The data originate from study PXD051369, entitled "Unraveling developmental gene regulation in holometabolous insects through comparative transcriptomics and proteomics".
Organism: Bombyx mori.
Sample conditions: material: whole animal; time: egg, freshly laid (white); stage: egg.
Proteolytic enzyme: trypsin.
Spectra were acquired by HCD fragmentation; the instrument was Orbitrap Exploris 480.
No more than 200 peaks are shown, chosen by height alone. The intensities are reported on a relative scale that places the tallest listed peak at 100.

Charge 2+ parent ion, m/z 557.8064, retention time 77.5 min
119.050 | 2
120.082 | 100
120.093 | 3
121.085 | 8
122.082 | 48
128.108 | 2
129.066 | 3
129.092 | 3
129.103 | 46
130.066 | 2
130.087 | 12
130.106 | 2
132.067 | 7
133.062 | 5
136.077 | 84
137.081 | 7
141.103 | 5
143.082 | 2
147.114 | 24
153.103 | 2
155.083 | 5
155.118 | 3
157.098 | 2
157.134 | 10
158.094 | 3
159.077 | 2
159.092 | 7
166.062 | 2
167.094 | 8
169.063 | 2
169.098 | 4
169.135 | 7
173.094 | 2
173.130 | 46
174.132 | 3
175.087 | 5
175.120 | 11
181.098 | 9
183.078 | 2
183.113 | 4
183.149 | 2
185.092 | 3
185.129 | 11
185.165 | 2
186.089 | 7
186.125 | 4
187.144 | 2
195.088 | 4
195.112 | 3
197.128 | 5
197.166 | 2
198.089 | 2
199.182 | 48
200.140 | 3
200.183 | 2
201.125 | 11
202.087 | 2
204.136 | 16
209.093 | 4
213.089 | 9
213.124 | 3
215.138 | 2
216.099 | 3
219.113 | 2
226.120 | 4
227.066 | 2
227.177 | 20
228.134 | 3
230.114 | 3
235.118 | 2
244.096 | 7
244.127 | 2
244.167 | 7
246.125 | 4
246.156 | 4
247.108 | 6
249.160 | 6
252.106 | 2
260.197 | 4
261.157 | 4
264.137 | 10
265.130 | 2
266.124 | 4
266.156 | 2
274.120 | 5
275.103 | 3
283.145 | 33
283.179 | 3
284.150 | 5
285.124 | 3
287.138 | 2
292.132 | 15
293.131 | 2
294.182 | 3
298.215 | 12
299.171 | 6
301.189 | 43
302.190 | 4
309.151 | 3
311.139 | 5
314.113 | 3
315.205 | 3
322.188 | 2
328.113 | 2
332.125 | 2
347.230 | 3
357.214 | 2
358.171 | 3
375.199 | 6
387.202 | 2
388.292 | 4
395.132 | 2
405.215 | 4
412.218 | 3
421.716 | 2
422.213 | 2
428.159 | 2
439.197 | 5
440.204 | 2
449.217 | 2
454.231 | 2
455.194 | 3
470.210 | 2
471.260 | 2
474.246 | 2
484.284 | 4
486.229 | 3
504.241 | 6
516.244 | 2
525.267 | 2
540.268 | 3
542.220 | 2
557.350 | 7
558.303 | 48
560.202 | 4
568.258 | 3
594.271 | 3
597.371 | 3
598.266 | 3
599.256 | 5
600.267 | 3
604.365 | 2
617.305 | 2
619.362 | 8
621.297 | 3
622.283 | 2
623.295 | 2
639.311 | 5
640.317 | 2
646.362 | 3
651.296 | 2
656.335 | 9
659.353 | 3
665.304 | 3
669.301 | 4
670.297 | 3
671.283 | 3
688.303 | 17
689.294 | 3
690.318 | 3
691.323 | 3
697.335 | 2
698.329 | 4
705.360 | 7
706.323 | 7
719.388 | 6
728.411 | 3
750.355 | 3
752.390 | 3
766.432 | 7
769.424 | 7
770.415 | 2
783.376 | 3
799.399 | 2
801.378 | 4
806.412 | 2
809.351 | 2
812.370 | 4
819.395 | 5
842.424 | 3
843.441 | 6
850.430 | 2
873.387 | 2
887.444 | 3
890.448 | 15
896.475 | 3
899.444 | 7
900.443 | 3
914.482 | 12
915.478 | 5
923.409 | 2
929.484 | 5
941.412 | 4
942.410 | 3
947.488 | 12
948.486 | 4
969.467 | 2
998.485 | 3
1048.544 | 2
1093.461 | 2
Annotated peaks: 147.114: y1, 347.230: y3, 484.284: y4, 597.371: y5, 728.411: y6, 843.441: y7, 914.482: y8, 201.125: b2, 129.103: y1-18, 130.087: y1-17, 896.475: y8-18, 183.113: b2-18, 750.355: b7-18, 173.130: a2, 244.167: a3, 130.106: y1-18 M+1, 174.132: a2 M+1, 915.478: y8 M+1
Leading candidate: SIADMLHTVK 0.90
Mods: none
Molecular formula: C48H83N13O15S
Intensity explained: 15%
Precursor neutral mass: 1113.598 Da
Order taken from the database: S1-I2, T8-V9